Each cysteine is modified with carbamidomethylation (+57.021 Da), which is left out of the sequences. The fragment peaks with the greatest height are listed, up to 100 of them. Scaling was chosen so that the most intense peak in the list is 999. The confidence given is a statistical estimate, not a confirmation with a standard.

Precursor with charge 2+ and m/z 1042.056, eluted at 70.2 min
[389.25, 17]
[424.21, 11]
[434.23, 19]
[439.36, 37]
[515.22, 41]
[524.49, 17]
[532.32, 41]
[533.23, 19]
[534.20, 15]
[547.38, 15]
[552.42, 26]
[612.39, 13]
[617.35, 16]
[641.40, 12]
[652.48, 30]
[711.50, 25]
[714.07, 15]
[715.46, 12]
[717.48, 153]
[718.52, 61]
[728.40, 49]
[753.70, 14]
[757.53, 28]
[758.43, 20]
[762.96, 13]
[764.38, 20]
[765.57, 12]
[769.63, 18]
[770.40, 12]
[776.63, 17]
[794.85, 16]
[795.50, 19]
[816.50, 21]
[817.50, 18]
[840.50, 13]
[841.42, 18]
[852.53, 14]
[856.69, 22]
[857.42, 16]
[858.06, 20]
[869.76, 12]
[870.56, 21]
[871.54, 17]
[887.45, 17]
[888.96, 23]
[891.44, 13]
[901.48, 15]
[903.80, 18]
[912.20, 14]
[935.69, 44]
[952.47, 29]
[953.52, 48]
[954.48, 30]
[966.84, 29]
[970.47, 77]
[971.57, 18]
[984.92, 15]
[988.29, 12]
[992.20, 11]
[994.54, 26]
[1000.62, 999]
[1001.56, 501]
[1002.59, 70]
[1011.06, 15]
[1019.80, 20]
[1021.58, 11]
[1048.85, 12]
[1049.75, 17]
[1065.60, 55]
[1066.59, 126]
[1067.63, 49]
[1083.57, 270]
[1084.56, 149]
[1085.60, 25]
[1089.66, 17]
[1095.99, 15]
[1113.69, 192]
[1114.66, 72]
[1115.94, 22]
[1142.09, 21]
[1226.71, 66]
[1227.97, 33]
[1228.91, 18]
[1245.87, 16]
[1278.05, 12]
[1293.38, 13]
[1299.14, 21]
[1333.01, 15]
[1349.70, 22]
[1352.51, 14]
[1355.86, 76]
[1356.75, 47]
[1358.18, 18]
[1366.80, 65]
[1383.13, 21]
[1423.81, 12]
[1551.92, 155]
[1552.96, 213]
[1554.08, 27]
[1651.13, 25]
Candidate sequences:
1) NVTGCPVELIPSVGLLCVR [secure]
Elemental formula: C90H155N25O27S2; Matched intensity: 70%; Species: Trypanosoma brucei; Measured neutral mass: 2082.097 Da; Residues the ladder does not order: N1-V2, T3-G4, P6-V7, P11-S12, G14-R19
Fragment assignments: y(6) 717.48 | y(7) 816.50 | y(9) 1000.62 | y(10) 1113.69 | y(11) 1226.71 | y(12) 1355.86 | y(14) 1551.92 | y(15)++ 856.69 | y(17)++ 935.69 | b(5) 532.32 | b(7) 728.40 | b(9) 970.47 | b(10) 1083.57 | b(13) 1366.80 | b(5)-NH3 515.22 | b(7)-NH3 711.50 | b(9)-H2O 952.47 | b(9)-NH3 953.52 | b(10)-H2O 1065.60 | b(10)-NH3 1066.59 | b(13)-NH3 1349.70 | b(5) iso1 533.23 | y(6) iso1 718.52 | b(9)-NH3 iso1 954.48 | b(9) iso1 971.57 | y(9) iso1 1001.56 | b(10)-NH3 iso1 1067.63 | b(10) iso1 1084.56 | y(10) iso1 1114.66 | y(12) iso1 1356.75

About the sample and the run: Species sampled: Trypanosoma brucei brucei TREU927. The sample: strain: TREU927; material: affinity-purified mitoribosomal small subunit assembly intermediate. Digestion protease: trypsin. MS instrument: LTQ Orbitrap Elite. Fragments were measured at unit resolution, so match them within 0.5 m/z.